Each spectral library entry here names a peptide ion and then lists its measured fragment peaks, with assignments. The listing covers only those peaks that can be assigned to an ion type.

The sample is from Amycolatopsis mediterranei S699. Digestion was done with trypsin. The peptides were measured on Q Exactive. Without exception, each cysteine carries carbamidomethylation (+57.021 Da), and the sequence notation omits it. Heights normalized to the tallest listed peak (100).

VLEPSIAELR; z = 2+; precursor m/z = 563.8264
86.10	60	imm(L/I)
102.06	4	imm(E)
175.12	11	y1
185.16	77	a2
213.16	56	b2
243.13	4	int. LE
288.20	15	y2
342.20	6	b3
393.23	24	y7²⁺
417.24	3	y3
488.28	31	y4
601.37	9	y5
688.39	17	y6
785.45	100	y7
896.48	5	y8-H2O
914.49	32	y8
Confidence: firm, 99%

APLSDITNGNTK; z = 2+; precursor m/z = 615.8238
86.10	95	imm(L/I)
129.10	45	y1-H2O
141.10	52	a2
147.11	13	y1
169.10	72	b2
282.18	13	b3
419.22	13	y4
533.27	12	y5
571.30	13	y11-H2O²⁺
580.30	35	y11²⁺
634.32	39	y6
747.40	26	y7
862.42	27	y8
949.46	100	y9
1062.54	54	y10
Confidence: good, 90%